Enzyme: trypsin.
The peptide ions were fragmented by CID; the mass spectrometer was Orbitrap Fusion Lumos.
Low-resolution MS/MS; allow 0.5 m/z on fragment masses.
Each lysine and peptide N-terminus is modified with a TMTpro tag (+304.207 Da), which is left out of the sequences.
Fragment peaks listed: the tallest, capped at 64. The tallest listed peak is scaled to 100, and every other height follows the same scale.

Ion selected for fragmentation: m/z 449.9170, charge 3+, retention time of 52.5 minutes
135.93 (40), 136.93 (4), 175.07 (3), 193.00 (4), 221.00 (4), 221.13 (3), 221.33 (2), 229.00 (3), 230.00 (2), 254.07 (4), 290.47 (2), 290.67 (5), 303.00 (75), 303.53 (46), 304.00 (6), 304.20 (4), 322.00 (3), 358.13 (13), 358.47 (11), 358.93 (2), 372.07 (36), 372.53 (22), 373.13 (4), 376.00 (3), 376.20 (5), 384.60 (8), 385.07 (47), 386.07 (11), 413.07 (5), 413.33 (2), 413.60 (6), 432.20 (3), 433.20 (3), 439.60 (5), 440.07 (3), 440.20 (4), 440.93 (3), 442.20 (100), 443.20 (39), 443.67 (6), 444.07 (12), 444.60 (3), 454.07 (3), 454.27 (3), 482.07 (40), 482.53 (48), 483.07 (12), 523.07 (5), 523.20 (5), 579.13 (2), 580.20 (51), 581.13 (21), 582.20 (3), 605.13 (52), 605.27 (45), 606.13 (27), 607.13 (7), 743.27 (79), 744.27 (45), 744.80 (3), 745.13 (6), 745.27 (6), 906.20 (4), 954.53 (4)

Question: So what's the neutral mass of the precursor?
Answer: 1346.729 Da, calculated as (m/z − 1.00728) × 3.

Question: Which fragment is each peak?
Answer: 175.07 is y1+ +R, 385.07 is y3+ +PL, 193.00 is y3++, 442.20 is y4+ +G, 605.13 is y5+ +Y, 303.00 is y5++, 384.60 is y6++ +Y, 413.07 is y7++ +G, 376.20 is b1+ +A, 523.20 is b2+ +F, 580.20 is b3+ +G, 743.27 is b4+ +Y, 372.07 is b4++, 482.53 is b6++ +YG, 135.93 is Imm-Y, 386.07 is y3+ 13C, 443.20 is y4+ 13C, 581.13 is b3+ 13C, 744.27 is b4+ 13C

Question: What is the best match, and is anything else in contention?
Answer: AFGYYGPLR, probability 99%

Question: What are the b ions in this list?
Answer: b1, b2, b3, b4 and b6.